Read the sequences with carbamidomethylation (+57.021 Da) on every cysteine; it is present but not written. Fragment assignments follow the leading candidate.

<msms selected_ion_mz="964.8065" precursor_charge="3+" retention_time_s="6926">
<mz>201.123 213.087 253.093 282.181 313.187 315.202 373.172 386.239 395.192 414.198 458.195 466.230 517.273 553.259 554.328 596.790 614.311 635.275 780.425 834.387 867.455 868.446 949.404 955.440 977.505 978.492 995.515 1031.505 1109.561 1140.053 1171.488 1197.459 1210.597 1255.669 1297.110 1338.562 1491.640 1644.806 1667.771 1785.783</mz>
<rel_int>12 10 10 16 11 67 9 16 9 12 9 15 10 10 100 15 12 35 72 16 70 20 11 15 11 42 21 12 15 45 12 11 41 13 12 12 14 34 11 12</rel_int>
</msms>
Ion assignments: b2 at 201.12; internal-PD at 213.09; internal-HD at 253.09; b3-18 at 282.18; y3 at 315.20; internal-SVGE at 373.17; y4 at 386.24; internal-PEPA at 395.19; internal-VGEQ at 414.20; internal-PEPAA at 466.23; y6 at 554.33; b6 at 614.31; internal-PDVAHD at 635.28; y8 at 780.43; y9 at 867.46; y10-18 at 977.51; b10-18 at 978.49; y10 at 995.52; y21^2 at 1140.05; y12 at 1255.67; y24^2 at 1297.11
Plausible peptides:
* LSVGEQPDVAHDPYEFLQSPEPAAPAK [high, 90%]
Mods: none; Backbone bonds with an ion: 10 of 26; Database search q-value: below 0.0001; Species: Mus musculus; Observed mass: 2891.398 Da

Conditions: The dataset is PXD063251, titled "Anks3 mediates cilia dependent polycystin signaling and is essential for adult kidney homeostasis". Sample species: Mus musculus. Digestion of the proteins employed trypsin. The instrument was Q Exactive Plus.